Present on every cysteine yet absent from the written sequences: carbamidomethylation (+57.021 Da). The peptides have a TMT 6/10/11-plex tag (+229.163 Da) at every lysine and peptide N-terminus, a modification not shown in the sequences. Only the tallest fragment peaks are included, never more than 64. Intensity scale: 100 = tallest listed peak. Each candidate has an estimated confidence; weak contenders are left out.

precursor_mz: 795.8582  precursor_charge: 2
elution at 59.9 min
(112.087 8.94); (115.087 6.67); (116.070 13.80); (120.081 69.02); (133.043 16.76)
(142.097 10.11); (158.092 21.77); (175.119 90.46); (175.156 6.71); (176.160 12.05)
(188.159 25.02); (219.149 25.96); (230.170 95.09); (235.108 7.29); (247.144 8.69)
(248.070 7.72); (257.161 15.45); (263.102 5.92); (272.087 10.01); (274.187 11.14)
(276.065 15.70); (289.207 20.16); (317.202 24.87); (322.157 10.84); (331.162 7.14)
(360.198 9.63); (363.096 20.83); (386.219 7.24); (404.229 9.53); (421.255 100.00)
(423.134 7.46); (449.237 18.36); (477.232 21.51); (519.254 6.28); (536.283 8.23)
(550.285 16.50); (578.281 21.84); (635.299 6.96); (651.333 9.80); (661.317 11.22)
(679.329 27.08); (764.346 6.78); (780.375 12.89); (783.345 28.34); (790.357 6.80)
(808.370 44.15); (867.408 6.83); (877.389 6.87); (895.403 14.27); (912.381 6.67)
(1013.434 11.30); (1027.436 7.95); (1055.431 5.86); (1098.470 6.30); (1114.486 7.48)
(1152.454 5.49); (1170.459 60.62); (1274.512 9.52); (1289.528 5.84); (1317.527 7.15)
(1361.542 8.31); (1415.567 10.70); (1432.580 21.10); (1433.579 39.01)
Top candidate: SCTTESCDFVR
Confidence: 0.99
Competing matches: none found
Mods: only the fixed ones | Calculated monoisotopic mass: 1589.7017 Da | Error: +0.1 ppm | Backbone bonds with an ion: 10 of 10 | Protein: Carnitine O-palmitoyltransferase 1, liver isoform (CPT1A, P50416) | Location: 607-617 | Protein's organism: Homo sapiens | Measured neutral mass: 1589.702 Da
Peak assignments: y1 = 175.119, y2 = 274.187, y3 = 421.255, y4 = 536.283, y6 = 783.345, y7 = 912.381, y8 = 1013.434, y9 = 1114.486, y10 = 1274.512, b1 = 317.202, b2 = 477.232, b3 = 578.281, b4 = 679.329, b5 = 808.370, b6 = 895.403, b7 = 1055.431, b8 = 1170.459, b9 = 1317.527, y1-NH3 = 158.092, y2-NH3 = 257.161, y3-NH3 = 404.229, y4-NH3 = 519.254, b4-H2O = 661.317, b5-H2O = 790.357, b6-H2O = 877.389, b8-H2O = 1152.454, a1 = 289.207, a2 = 449.237, a3 = 550.285, a4 = 651.333, a5 = 780.375, a6 = 867.408, a7 = 1027.436, a9 = 1289.528, int FV-CO = 219.149, int DF-CO = 235.108, int FV = 247.144, int SC = 248.070, int DF = 263.102, int CD = 276.065, int SCD = 363.096, int CDF = 423.134, R-NH3 immonium = 112.087, F immonium = 120.081, C(cam) immonium = 133.043, cleaved tag = 230.170

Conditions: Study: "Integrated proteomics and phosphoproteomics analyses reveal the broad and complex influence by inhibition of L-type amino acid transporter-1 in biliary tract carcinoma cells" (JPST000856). Species: Homo sapiens. The sample: strain: KKU-213; material: biliary tract cancer cells; extract: whole proteome. For digestion, trypsin was used. The instrument used was Q Exactive.